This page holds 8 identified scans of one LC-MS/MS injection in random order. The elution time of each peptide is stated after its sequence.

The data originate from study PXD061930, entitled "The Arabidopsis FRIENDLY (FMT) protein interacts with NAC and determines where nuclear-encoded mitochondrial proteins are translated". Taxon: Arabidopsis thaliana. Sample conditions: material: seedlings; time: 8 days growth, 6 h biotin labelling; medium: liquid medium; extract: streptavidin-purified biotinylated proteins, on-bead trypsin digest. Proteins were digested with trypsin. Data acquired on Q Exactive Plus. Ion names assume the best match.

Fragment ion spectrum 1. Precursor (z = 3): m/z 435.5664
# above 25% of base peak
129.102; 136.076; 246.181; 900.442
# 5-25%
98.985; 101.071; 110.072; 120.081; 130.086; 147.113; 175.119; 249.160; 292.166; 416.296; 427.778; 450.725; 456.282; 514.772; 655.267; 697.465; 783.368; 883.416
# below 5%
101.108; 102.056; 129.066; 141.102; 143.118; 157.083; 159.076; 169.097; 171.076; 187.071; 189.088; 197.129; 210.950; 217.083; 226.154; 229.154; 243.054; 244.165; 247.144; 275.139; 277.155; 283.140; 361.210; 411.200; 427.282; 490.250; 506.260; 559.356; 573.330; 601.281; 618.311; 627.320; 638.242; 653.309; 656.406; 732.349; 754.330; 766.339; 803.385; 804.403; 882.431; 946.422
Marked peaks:
147.113: y1 +K
246.181: y2 +V
361.210: y3 +D
490.250: y4 +E
618.311: y5 +Q
732.349: y6 +N
803.385: y7 +A
900.442: y8 +P
450.725: y8^2
514.772: y9^2 +K
277.155: b2 +LY
573.330: b5 +KPA
129.102: y1-H2O
130.086: y1-NH3
229.154: y2-NH3
601.281: y5-NH3
882.431: y8-H2O
883.416: y8-NH3
506.260: y9-NH3^2
249.160: a2
141.102: internal-PA-CO
169.097: internal-PA
226.154: internal-KP
283.140: internal-PAN
292.166: internal-YK
411.200: internal-PANQ
655.267: internal-PANQED
101.071: imm. Q
101.108: imm. K
102.056: imm. E
136.076: imm. Y
Best match: LYKPANQEDVK
Confidence in the match: confident
Recorded at 37.9 min

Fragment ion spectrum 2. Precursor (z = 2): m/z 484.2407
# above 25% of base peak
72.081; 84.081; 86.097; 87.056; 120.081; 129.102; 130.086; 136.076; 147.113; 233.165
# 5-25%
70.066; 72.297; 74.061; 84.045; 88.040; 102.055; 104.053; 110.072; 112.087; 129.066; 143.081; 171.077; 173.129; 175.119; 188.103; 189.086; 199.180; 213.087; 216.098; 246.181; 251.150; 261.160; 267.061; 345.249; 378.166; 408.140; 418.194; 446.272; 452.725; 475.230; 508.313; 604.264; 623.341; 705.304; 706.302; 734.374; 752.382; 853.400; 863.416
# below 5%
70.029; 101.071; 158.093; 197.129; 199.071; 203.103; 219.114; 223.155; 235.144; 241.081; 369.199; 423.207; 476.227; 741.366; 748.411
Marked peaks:
147.113: y1 +K
246.181: y2 +V
345.249: y3 +V
508.313: y4 +Y
623.341: y5 +D
752.382: y6 +E
216.098: b2 +NT
129.102: y1-H2O
130.086: y1-NH3
734.374: y6-H2O
199.071: b2-NH3
87.056: a1
188.103: a2
475.230: precursor-H2O^2
378.166: internal-DYV
408.140: internal-EDY
72.081: imm. V
74.061: imm. T
84.045: imm. E-H2O
84.081: imm. K-NH3
88.040: imm. D
102.055: imm. E
136.076: imm. Y
Best match: NTEDYVVK
Confidence in the match: confident
Recorded at 43.9 min

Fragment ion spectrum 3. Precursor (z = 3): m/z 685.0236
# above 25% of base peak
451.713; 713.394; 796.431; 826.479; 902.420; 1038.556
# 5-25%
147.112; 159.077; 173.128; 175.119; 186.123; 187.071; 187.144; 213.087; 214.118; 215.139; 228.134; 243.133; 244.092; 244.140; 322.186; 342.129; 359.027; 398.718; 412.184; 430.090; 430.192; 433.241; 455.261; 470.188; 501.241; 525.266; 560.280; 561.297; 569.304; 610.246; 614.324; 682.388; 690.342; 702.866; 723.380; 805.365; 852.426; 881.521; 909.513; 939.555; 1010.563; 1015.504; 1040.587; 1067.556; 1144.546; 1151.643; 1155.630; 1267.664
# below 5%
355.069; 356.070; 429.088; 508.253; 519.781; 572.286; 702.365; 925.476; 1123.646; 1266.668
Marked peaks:
147.112: y1 +K
433.241: y4 +SAQ
561.297: y5 +Q
690.342: y6 +E
805.365: y7 +D
902.420: y8 +P
451.713: y8^2
1015.504: y9 +L
508.253: y9^2
1144.546: y10 +E
244.140: b2 +SR
569.304: b5 +PLD
682.388: b6 +I
796.431: b7 +N
398.718: b7^2
909.513: b8 +I
455.261: b8^2
1038.556: b9 +E
519.781: b9^2
1151.643: b10 +L
881.521: a8
1010.563: a9
1123.646: a10
159.077: internal-SA
213.087: internal-PD
215.139: internal-IE-CO
228.134: internal-IN
243.133: internal-IE
342.129: internal-PDE
470.188: internal-PDEQ
Best match: SRPLDINIELPDEQSAQK
Confidence in the match: confident
Recorded at 102.6 min

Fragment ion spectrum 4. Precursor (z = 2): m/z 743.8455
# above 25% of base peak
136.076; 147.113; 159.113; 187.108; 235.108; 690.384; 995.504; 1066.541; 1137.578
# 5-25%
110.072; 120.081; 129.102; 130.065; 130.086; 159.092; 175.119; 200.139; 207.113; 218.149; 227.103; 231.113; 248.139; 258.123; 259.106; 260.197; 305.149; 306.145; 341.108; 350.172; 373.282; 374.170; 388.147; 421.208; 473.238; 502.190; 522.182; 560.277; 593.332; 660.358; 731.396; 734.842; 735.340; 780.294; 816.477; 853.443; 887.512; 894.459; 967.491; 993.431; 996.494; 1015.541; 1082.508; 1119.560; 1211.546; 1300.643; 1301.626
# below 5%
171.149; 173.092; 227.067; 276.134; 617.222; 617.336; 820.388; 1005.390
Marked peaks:
147.113: y1 +K
218.149: y2 +A
593.332: y5 +EFV
690.384: y6 +P
853.443: y7 +Y
967.491: y8 +N
1082.508: y9 +D
1211.546: y10 +E
276.134: b2 +QF
129.102: y1-H2O
130.086: y1-NH3
200.139: y2-H2O
258.123: b2-H2O
259.106: b2-NH3
388.147: b3-NH3
502.190: b4-H2O
617.222: b5-NH3
780.294: b6-NH3
1005.390: b8-H2O
248.139: a2
734.842: precursor-H2O^2
735.340: precursor-NH3^2
374.170: internal-PEF
473.238: internal-PEFV
522.182: internal-EDNY
120.081: imm. F
136.076: imm. Y
Best match: QFEDNYPEFVAK
Confidence in the match: confident
Probable co-eluting peptide: SVYAATYNEDLLK (2+), giving b2 187.108, y2 260.197, b3 350.172, y3 373.282, b4 421.208, y6 731.396, y7 894.459, y8 995.504, y9 1066.541, y10 1137.578, y11 1300.643
Recorded at 95.8 min

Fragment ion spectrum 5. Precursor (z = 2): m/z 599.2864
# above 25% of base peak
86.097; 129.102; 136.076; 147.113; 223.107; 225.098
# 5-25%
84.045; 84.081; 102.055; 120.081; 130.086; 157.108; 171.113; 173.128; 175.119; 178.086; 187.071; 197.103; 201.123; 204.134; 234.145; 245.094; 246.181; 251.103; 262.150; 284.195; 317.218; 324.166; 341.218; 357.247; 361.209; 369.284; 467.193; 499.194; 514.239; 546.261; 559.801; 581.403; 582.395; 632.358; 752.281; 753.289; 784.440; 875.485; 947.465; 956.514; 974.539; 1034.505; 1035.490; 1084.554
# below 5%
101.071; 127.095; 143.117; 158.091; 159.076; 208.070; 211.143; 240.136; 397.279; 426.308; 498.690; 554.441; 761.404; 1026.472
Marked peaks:
147.113: y1 +K
246.181: y2 +V
361.209: y3 +D
632.358: y6 +GTI
761.404: y7 +E
947.465: y9 +GE
1034.505: y10 +S
251.103: b2 +YS
129.102: y1-H2O
130.086: y1-NH3
223.107: a2
84.045: imm. E-H2O
84.081: imm. K-NH3
86.097: imm. L/I
102.055: imm. E
136.076: imm. Y
Best match: YSGEEGTIDVK
Confidence in the match: confident
Recorded at 56.1 min

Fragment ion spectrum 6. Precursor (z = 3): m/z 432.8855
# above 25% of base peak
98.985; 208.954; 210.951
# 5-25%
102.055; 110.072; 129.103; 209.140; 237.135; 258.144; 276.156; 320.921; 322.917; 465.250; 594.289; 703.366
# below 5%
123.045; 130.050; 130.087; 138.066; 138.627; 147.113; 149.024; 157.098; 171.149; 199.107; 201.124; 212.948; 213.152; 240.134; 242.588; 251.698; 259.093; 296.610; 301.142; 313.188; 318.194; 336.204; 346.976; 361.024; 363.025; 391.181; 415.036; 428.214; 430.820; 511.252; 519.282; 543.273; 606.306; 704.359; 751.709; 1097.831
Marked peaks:
147.113: y1 +K
276.156: y2 +E
391.181: y3 +D
519.282: y4 +K
606.306: y5 +S
703.366: y6 +P
237.135: b2 +HV
336.204: b3 +V
465.250: b4 +E
594.289: b5 +E
511.252: b9^2
129.103: y1-H2O
130.087: y1-NH3
258.144: y2-H2O
318.194: b3-H2O
209.140: a2
313.188: internal-PSK
428.214: internal-PSKD
102.055: imm. E
110.072: imm. H
Best match: HVVEEPSKDEK
Confidence in the match: confident
Recorded at 28.1 min

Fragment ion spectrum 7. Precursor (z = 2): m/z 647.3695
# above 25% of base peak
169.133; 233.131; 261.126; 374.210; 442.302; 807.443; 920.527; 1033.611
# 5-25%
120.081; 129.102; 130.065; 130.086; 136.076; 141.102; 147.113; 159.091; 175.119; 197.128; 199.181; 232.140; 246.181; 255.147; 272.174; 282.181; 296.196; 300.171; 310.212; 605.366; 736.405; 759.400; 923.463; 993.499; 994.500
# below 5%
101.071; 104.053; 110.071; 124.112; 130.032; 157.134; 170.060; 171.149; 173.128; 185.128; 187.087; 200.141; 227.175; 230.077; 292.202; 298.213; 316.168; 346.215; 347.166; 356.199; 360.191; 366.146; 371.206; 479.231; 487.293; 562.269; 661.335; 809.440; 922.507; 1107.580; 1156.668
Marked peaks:
147.113: y1 +K
246.181: y2 +V
442.302: y4 +PV
605.366: y5 +Y
736.405: y6 +M
807.443: y7 +A
920.527: y8 +I
1033.611: y9 +L
261.126: b2 +M[Oxidation]I
374.210: b3 +L
487.293: b4 +I
129.102: y1-H2O
130.086: y1-NH3
360.191: y6-NH3^2
197.128: b2-CH4SO
310.212: b3-CH4SO
356.199: b3-H2O
233.131: a2
346.215: a3
157.134: internal-IA-CO
185.128: internal-IA
199.181: internal-IL-CO
227.175: internal-IL
296.196: internal-PVV
298.213: internal-LIA
316.168: internal-IAM
366.146: internal-AMY
479.231: internal-IAMY
104.053: imm. M
136.076: imm. Y
Best match: M[Oxidation]ILIAMYPVVK
Confidence in the match: confident
Recorded at 116.4 min

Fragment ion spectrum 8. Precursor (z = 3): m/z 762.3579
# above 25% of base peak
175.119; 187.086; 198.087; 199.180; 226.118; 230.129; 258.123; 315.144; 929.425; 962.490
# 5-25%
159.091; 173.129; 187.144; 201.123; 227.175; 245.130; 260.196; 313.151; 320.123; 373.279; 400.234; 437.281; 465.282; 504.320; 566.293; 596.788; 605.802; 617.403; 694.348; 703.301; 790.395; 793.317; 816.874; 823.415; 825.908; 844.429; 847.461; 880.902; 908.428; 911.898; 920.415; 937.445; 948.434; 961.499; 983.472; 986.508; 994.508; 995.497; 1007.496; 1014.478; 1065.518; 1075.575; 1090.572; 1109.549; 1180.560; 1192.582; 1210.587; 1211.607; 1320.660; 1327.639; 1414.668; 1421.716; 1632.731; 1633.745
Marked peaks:
175.119: y1 +R
566.293: y4 +YLD
694.348: y6 +GA
937.445: y8 +NE
1065.518: y9 +K
1180.560: y10 +D
1327.639: y11 +F
1414.668: y12 +S
1632.731: y14 +SM
816.874: y14^2
880.902: y15^2 +Q
929.425: y16^2 +P
1014.478: y18^2 +GL
258.123: b2 +AW
315.144: b3 +G
920.415: y8-NH3
230.129: a2
226.118: internal-PQ
313.151: internal-PQS
159.091: imm. W
1633.745: y14+i
Best match: AWGLPQSMSFDKNEGAYLDR
Confidence in the match: confident
Probable co-eluting peptide: IITHPNFNGNTLDNDIMLIK (3+), giving b2 227.175, y2 260.196, y3 373.279, b4 465.282, y4 504.320, y5 617.403, y8 961.499, b9 994.508
Recorded at 122.2 min